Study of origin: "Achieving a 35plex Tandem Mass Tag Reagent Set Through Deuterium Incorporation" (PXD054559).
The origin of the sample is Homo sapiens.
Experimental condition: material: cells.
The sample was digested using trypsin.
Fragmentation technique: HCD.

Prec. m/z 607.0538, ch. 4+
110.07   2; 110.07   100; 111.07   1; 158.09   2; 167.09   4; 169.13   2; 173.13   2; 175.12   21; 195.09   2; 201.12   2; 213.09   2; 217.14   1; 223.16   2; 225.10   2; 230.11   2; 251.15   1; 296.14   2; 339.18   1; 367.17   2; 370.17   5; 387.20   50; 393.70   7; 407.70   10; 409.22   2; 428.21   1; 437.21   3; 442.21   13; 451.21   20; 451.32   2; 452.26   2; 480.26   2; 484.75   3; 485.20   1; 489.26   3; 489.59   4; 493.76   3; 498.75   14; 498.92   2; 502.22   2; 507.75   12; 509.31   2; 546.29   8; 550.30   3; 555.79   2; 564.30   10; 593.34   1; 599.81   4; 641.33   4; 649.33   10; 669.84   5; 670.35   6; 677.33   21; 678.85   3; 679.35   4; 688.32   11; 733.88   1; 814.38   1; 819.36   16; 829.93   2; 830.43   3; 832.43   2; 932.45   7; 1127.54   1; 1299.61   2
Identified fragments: {"110.07": "immonium H", "158.09": "y1-NH3", "167.09": "int GH-CO", "173.13": "int SL-CO", "175.12": "y1", "195.09": "int GH", "201.12": "int SL", "213.09": "int DP", "223.16": "int HL-CO", "225.10": "int HS", "230.11": "int ATG", "251.15": "int HL", "296.14": "int TGH", "367.17": "int ATGH", "370.17": "y3-NH3", "387.20": "y3", "407.70": "b5^2", "409.22": "int TGHL", "442.21": "b6-H2O^2", "451.21": "b6^2", "485.20": "y4-NH3", "489.26": "b2", "498.75": "b7-H2O^2", "502.22": "y4", "507.75": "b7^2", "546.29": "b3", "564.30": "b8^2", "599.81": "b9^2", "641.33": "b10-H2O^2", "649.33": "a4", "669.84": "b11-H2O^2", "670.35": "b11-H2O^2 M+1", "677.33": "b4", "678.85": "b11^2", "679.35": "b11^2 M+1", "688.32": "y6", "814.38": "b5", "819.36": "y7", "932.45": "y8"}
Matches:
- [+304.2071]-SN[-17.0265]GMHSLIATGHLMSVDPDR - medium
Measured neutral mass: 2424.186 Da